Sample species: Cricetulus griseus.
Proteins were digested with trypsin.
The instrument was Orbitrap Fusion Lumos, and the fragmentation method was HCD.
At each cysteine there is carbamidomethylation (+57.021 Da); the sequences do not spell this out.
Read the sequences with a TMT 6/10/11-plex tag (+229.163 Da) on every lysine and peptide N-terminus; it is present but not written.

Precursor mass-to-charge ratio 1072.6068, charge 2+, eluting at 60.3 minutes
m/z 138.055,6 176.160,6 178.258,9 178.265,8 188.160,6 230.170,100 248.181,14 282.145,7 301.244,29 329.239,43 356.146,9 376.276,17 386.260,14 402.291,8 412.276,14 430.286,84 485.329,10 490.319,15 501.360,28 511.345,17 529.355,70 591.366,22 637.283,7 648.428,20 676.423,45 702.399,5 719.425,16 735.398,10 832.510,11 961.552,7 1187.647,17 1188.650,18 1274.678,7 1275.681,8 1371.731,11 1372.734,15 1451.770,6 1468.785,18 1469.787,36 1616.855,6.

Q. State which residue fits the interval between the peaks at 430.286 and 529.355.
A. The peaks are 99.069 apart, matching valine (V) with residue mass 99.068.

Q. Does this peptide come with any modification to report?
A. None to report.

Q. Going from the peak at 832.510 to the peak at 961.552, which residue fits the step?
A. The difference is 129.042, which corresponds to glutamate (E), residue mass 129.043.

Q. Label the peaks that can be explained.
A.
y1 +K 376.276
y2 +N 490.319
y3 +T 591.366
y4 +Q 719.425
y5 +L 832.510
y6 +E 961.552
y8 +PE 1187.647
y9 +S 1274.678
y10 +P 1371.731
y11 +P 1468.785
b1 +V 329.239
b2 +T 430.286
b3 +V 529.355
b4 +F 676.423
y4-NH3 702.399
y11-NH3 1451.770
b2-H2O 412.276
b3-H2O 511.345
a1 301.244
a2 402.291
a3 501.360
a4 648.428
internal-PPS 282.145
internal-PEE 356.146
internal-PPSPEE 637.283
cleaved tag 230.170
y8+i 1188.650
y9+i 1275.681
y10+i 1372.734

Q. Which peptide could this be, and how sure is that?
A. VTVFPPSPEELQTNK, probability 99%

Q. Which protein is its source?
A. Ig lambda chain V-I region BL2-like protein (H671_4g13071, A0A061I2N9), residues 8 to 22 (not unique: other genes encoding it, 1).

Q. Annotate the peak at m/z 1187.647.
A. Ion y8 is the peak at m/z 1187.647: the last 8 residues (PEELQTNK), charge 1+.

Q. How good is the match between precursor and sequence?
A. By calculation the m/z is 1072.6038, which means an error of +2.8 ppm.

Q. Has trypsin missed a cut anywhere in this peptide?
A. Count: 0.